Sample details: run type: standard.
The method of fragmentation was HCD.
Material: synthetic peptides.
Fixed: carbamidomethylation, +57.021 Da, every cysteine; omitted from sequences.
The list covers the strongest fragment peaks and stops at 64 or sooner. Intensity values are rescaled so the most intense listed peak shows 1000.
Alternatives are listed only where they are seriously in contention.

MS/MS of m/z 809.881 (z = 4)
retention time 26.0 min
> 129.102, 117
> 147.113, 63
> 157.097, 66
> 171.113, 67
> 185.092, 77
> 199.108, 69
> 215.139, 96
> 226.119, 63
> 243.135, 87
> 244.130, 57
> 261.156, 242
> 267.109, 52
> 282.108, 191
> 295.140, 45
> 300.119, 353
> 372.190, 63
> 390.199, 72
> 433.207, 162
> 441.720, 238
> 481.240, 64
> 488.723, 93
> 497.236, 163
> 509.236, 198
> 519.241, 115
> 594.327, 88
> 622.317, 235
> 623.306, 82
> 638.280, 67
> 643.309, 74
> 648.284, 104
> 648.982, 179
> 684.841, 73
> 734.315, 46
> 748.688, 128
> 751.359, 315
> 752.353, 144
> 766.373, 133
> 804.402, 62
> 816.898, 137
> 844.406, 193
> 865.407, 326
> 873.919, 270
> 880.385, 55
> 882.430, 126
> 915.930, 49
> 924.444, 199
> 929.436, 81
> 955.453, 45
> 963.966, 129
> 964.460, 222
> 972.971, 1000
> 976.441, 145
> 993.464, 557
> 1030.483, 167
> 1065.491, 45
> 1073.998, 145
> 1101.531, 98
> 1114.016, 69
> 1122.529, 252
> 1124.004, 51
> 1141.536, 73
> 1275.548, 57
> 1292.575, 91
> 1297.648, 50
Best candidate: LEEHLENQPSDPTNTYARPAEPVEEENK
Assignment confidence: 99%
Competing matches: none close
Mods: none; Formula: C137H210N38O53; Backbone bonds with an ion: 22 of 27; Order not shown by the fragments: L1-E2, E3-H4, P19-E21, P22-V23
Fragment annotation: 129.102: y1-H2O; 147.113: y1; 157.097: internal PS-CO; 171.113: internal PT-CO; 185.092: internal PS; 199.108: internal PT; 215.139: a2; 226.119: internal QP; 243.135: b2; 244.130: y2-NH3; 261.156: y2; 267.109: internal EH; 282.108: internal PSD-H2O; 300.119: internal PSD; 372.190: y3-H2O; 390.199: y3; 433.207: b7++; 481.240: a4; 488.723: b8-NH3++; 497.236: b8++; 509.236: b4; 519.241: y4; 594.327: a5; 622.317: b5; 623.306: internal PAEPVE; 638.280: b11-NH3++; 648.284: y5; 648.982: y17+++; 684.841: y12++; 748.688: y20+++; 751.359: b6; 766.373: y13++; 816.898: y14++; 844.406: y7; 865.407: b7; 873.919: y15++; 915.930: y16-NH3++; 924.444: y16++; 963.966: y17-H2O++; 964.460: y17-NH3++; 972.971: y17++; 976.441: b8-NH3; 993.464: b8; 1030.483: y18++; 1065.491: y19-NH3++; 1073.998: y19++; 1114.016: y20-NH3++; 1122.529: y20++; 1141.536: y10; 1275.548: b11-NH3; 1292.575: b11; 1297.648: y11